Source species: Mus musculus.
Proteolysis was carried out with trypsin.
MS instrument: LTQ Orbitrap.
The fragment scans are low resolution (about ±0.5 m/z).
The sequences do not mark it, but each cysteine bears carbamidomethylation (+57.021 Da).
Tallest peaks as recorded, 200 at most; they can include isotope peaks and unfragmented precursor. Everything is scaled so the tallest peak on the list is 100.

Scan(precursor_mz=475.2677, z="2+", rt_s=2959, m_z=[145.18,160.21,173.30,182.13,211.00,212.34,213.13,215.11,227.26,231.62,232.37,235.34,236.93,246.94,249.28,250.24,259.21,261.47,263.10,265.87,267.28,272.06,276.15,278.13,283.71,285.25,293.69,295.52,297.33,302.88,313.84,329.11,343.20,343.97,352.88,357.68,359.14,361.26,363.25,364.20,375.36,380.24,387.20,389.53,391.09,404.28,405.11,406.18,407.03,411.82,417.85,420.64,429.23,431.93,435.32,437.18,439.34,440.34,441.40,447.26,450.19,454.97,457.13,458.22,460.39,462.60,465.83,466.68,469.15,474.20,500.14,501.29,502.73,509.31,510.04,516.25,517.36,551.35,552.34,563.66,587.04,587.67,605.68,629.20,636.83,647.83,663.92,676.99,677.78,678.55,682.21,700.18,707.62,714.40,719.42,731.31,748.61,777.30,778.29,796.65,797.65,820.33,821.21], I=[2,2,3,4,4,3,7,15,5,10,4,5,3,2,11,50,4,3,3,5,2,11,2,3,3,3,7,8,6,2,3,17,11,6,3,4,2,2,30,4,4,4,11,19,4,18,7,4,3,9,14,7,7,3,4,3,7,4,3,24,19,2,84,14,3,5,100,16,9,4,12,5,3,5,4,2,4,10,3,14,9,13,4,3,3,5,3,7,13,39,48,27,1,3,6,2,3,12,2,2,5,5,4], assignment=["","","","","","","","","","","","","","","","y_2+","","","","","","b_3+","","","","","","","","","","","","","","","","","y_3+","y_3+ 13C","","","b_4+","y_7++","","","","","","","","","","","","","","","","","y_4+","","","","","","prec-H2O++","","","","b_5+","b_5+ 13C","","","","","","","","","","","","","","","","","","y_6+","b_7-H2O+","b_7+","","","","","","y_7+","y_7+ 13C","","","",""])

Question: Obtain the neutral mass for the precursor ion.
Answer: It is 948.521 Da, since (m/z − 1.00728) × 2 gives that value.

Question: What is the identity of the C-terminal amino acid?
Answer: Lysine (K).

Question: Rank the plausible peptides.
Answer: {"GDVDISLPK(+6.02)": 0.99}